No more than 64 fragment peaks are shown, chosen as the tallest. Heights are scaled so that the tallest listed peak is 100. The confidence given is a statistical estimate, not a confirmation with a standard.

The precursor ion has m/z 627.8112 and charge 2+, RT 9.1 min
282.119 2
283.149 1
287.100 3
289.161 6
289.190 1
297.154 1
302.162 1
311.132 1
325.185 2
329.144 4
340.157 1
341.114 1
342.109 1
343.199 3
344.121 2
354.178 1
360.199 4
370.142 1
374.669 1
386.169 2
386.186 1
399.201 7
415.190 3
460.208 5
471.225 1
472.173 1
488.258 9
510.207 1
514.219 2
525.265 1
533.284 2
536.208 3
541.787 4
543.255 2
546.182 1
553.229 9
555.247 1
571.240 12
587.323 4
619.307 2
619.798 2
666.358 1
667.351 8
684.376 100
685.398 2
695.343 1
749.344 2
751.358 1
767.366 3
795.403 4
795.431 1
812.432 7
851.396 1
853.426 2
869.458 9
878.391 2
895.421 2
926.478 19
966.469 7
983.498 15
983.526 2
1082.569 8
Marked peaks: y2 (289.161); b4-H2O (311.132); QPV internal (325.185); b4 (329.144); y3 (360.199); b5 (386.169); y4-NH3 (471.225); y4 (488.258); y11²⁺ (541.787); b7-H2O (553.229); b7 (571.240); y5 (587.323); precursor-NH3²⁺ (619.307); y6-NH3 (667.351); y6 (684.376); b9 (767.366); y7-NH3 (795.403); y7 (812.432); y8 (869.458); b10-NH3 (878.391); b10 (895.421); y9 (926.478); b11 (966.469); y10 (983.498); y11 (1082.569)
Call: GDVGGGQPVQANR (confidence 0.99)
Modified residues: none | Precursor error: -2.7 ppm | Explained intensity: 79% | Bonds covered: 10 of 12 | Protein match: 1-aminocyclopropane-1-carboxylate synthase homolog (inactive) like (ACCSL, A0AAA9T1J8) | Species: Bos taurus | Neutral mass: 1253.608 Da

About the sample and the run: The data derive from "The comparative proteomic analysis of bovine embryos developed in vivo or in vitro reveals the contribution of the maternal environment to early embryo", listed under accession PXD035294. In terms of species, the sample is from Bos taurus. Sample details: material: pool of 4 embryos; time: 4-6 cell stage. Enzymatic digestion was performed using trypsin. The experiment used timsTOF as its mass spectrometer.